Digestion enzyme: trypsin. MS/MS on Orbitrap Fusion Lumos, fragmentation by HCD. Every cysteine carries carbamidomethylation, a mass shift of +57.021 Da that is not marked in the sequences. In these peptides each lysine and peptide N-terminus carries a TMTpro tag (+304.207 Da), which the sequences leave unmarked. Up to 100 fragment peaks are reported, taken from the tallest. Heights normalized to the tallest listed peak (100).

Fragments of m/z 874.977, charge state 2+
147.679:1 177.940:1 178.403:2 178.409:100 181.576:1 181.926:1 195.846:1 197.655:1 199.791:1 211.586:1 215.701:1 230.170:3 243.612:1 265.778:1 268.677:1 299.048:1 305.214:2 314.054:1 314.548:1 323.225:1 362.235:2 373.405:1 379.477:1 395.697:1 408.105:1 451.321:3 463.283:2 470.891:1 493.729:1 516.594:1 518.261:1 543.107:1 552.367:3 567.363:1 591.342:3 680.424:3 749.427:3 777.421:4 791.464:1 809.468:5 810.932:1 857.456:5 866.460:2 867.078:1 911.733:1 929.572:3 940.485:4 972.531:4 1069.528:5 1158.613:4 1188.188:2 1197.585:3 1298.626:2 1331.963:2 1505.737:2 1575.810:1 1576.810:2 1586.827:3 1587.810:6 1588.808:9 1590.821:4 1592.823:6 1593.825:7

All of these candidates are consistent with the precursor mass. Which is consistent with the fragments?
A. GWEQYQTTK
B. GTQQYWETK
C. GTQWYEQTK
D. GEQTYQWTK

Select C (GTQWYEQTK).

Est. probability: 99%
Fragment annotation: 451.321 y1, 552.367 y2, 680.424 y3, 809.468 y4, 972.531 y5, 1158.613 y6, 362.235 b1, 463.283 b2, 591.342 b3, 777.421 b4, 940.485 b5, 1069.528 b6, 1197.585 b7, 1298.626 b8, 791.464 y4-H2O, 749.427 a4, 866.460 parent-NH3++, 305.214 tag ion